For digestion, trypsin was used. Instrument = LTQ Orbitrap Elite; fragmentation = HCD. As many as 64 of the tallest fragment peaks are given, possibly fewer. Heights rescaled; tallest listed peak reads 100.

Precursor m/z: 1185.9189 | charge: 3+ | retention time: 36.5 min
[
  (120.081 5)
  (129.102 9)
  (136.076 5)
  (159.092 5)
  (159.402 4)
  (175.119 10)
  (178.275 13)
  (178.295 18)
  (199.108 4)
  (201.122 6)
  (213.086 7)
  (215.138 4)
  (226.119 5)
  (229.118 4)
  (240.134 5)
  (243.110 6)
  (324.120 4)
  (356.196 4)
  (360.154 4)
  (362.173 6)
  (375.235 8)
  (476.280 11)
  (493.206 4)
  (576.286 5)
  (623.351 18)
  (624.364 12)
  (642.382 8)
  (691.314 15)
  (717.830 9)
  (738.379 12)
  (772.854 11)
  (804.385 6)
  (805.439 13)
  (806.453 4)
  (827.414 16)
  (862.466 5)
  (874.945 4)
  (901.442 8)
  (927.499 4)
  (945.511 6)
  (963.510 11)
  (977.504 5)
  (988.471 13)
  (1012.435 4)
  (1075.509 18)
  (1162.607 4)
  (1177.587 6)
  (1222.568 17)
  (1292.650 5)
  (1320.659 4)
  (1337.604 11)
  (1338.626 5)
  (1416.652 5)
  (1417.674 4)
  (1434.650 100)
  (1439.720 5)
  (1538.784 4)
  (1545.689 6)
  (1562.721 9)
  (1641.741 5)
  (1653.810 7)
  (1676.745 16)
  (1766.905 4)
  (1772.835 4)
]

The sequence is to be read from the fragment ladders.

A precursor at m/z 1185.9189 with charge 3+ means a neutral mass of 3554.735 Da.

y series from the C-terminal end, starting value H2O + H+ (19.018):
y1 175.119: +156.101 = R
y3 375.235: +200.116 = a gap that could be L/I + S, or T + V
y4 476.280: +101.045 = T
y5 623.351: +147.071 = F
y6 738.379: +115.028 = D
y7 901.442: +163.063 = Y
y8 988.471: +87.029 = S
y9 1075.509: +87.038 = S
y10 1222.568: +147.059 = F
y11 1337.604: +115.036 = D
y12 1434.650: +97.046 = P
y13 1562.721: +128.071 = Q
y14 1676.745: +114.024 = N
Final y -> MH+: 1879.00 = a gap of unknown composition

b series (read from the N-terminus; start 1.007, a proton):
b 642.382: +641.375 = a gap of unknown composition
b 805.439: +163.057 = Y
b 862.466: +57.027 = G
b 963.510: +101.044 = T
b 1292.650: +329.140 = a gap of unknown composition
b 1439.720: +147.070 = F
b 1538.784: +99.064 = V
b 1653.810: +115.026 = D
b 1766.905: +113.095 = L/I

b 1766.905 plus y 1676.745 differs from the neutral mass plus two protons by 113.10 = L/I

That gives [641.375]YGT[329.140]FVDLLNQPDFSSYDFT[200.116]R; these steps do not settle the rest. Any L could be I.

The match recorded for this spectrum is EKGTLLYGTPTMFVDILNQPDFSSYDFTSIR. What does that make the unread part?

- EKGTLL: calculated 641.375, observed 641.375
- PTM: calculated 329.141, observed 329.140
- SI: calculated 200.116, observed 200.116
The peptide's calculated mass is 3554.728 Da.

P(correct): 0.98
Labelled peaks: y12 at 1434.65; y9 at 1075.51; y5 at 623.35; y10 at 1222.57; b15(2+) at 827.41; y14 at 1676.75; PTMFVD internal at 691.31; b7 at 805.44; y8 at 988.47; y6 at 738.38; b6-H2O at 624.36; b9 at 963.51; y11 at 1337.60; y13-H2O(2+) at 772.85; y4 at 476.28; y1 at 175.12; y12(2+) at 717.83; y13 at 1562.72; b6 at 642.38; y7 at 901.44; y3 at 375.24; PD internal at 213.09; b15 at 1653.81; b9-H2O at 945.51; SI internal at 201.12; FVD internal at 362.17; NQ internal at 243.11; y13-NH3 at 1545.69; immonium F at 120.08; y23-H2O(2+) at 1338.63; b13 at 1439.72; b12 at 1292.65; immonium Y at 136.08; QP internal at 226.12; b8 at 862.47; PTMFV internal at 576.29; b2-H2O at 240.13; y12-H2O at 1416.65; b16 at 1766.91; b14 at 1538.78; b16-H2O(2+) at 874.95; DI internal at 229.12; PDF internal at 360.15; TP internal at 199.11; TL internal at 215.14